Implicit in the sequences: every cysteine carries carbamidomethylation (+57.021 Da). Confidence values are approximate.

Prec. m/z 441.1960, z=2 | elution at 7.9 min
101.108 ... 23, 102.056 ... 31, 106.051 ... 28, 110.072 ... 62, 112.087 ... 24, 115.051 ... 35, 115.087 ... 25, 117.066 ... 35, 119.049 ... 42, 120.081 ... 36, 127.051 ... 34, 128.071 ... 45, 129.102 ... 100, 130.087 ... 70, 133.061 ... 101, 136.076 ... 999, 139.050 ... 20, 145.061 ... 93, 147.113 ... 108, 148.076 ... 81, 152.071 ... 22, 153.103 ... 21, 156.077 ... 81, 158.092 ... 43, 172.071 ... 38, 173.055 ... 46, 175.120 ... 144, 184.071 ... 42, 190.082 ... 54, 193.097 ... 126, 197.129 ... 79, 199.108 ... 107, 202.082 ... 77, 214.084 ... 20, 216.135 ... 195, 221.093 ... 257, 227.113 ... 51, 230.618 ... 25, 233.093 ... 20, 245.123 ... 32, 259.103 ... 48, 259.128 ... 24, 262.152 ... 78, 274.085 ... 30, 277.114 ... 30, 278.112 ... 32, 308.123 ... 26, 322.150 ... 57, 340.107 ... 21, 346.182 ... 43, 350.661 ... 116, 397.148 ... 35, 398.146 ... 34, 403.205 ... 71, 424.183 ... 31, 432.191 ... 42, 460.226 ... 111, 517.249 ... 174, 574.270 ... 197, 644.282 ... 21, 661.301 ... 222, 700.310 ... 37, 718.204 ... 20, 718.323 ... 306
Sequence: YGSGGGGGGGR
Conf.: confident, 99%
Alternative assignments: none
Mods: none; Matched intensity: 66%; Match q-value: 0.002; Source protein: Keratin, type II cytoskeletal 1 (KRT1, P04264); Protein positions: 539-549; Cleavage: one end was not made by the enzyme; Residues the ladder does not order: none
Assignments: imm Y 136.076, y10 718.323, b2 221.093, y9 661.301, y8 574.270, y7 517.249, y1 175.120, a2 193.097, y10-H2O++ 350.661, y6 460.226, int. GS 145.061, int. GSG 202.082, y5 403.205, y9-H2O++ 322.150, int. GSGG 259.103, y4 346.182, y1-NH3 158.092, int. GSG-H2O 184.071, precursor-H2O++ 432.191, int. GGG 172.071, y10-H2O 700.310, int. GG 115.051, int. GS-CO 117.066, int. GS-H2O 127.051, b3 308.123, y6++ 230.618, y7++ 259.128, imm R-NH3 112.087, y9-NH3 644.282

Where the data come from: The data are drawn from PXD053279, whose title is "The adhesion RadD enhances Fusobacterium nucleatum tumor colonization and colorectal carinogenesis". Organism: Homo sapiens. Experimental condition: strain: HCT116 (prey membrane proteins); material: streptavidin pull-down eluate; genotype: radD deletion F. nucleatum bait; treatment: bait: biotinylated F. nucleatum membrane proteins. The peptides come from proteins digested with trypsin. How were the spectra acquired? On Q Exactive HF, using HCD.